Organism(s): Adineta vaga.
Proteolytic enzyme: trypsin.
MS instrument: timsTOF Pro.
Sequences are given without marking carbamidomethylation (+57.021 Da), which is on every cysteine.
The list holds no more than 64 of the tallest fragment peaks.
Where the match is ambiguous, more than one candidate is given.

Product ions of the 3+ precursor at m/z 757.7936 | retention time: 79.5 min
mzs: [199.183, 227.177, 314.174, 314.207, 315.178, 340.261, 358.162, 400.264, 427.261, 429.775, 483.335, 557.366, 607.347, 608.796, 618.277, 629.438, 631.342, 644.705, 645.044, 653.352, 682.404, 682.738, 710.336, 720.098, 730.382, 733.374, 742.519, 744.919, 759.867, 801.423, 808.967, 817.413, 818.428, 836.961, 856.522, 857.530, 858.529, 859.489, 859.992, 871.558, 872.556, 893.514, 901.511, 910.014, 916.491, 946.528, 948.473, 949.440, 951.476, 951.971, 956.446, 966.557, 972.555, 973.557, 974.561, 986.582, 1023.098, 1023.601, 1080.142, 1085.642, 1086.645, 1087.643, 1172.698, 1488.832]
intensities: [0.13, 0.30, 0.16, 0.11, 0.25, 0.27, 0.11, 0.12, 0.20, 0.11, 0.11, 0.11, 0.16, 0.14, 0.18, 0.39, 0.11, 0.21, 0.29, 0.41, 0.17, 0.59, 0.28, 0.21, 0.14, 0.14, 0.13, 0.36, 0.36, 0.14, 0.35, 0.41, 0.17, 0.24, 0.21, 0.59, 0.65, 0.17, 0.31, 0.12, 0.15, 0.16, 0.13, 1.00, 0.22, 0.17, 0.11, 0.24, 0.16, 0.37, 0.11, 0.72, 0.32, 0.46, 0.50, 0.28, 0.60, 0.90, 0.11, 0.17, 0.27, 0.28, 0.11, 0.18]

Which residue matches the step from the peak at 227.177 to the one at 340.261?
The separation is 113.084, consistent with leucine or isoleucine (L/I) at residue mass 113.084.

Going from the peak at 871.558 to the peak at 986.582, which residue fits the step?
Gap 115.024: aspartate (D), residue mass 115.027.

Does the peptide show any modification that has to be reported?
Nope.

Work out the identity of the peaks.
ion	m/z
y5	629.44
y6	742.52
y7	871.56
y8	986.58
y12	1488.83
y12(2+)	744.92
y13(2+)	808.97
y14(2+)	859.49
y15(2+)	910.01
y16(2+)	966.56
y16(3+)	644.71
y17(2+)	1023.10
y17(3+)	682.40
y18(3+)	720.10
b2	227.18
b3	340.26
b10	1172.70
a2	199.18
internal-EID	358.16
internal-PYEID	618.28
y16(3+)+i	645.04
y14(2+)+i	859.99
y17(2+)+i	1023.60

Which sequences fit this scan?
LLIITTKPYEIDEIKQILK, 99%